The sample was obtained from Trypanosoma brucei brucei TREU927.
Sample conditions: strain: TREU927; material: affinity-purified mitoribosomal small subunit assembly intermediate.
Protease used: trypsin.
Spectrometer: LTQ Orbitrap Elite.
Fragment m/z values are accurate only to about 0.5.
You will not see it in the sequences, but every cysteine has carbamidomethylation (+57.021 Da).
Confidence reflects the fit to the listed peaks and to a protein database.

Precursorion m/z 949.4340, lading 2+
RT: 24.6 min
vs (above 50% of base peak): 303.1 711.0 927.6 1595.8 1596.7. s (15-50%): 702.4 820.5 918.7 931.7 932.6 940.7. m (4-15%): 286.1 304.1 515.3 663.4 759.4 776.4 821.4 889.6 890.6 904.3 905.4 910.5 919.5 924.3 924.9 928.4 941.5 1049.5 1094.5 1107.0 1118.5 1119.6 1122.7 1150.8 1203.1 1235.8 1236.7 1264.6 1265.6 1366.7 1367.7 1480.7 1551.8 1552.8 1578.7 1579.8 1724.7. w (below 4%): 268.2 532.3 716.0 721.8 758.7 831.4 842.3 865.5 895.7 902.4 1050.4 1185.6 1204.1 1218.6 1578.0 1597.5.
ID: TNFDRNTCILMNDQR - 0.99
Formula: C76H124N26O27S2; Monoisotopic mass: 1896.8571 Da; Bonds covered: 9 of 14; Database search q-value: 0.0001; Protein match: 50S ribosomal protein L14, putative (Tb04.5E12.640, Q580C1); Order not fixed by the main ion series: T1-D4, N6-T7, Q14-R15
Peak annotations: {"y2": 303.1, "y4-NH3": 515.3, "y4": 532.3, "y5": 663.4, "y11^2": 711.0, "y6": 776.4, "b7-H2O": 831.4, "y7": 889.6, "p-H2O^2": 940.7, "y8": 1049.5, "y8 13C": 1050.4, "a9": 1094.5, "b9": 1122.7, "b10-NH3": 1218.6, "b10": 1235.8, "b10 13C": 1236.7, "y10": 1264.6, "y10 13C": 1265.6, "b11": 1366.7, "b11 13C": 1367.7, "b12": 1480.7, "b13-NH3": 1578.7, "b13-NH3 13C": 1579.8, "b13": 1595.8, "b13 13C": 1596.7}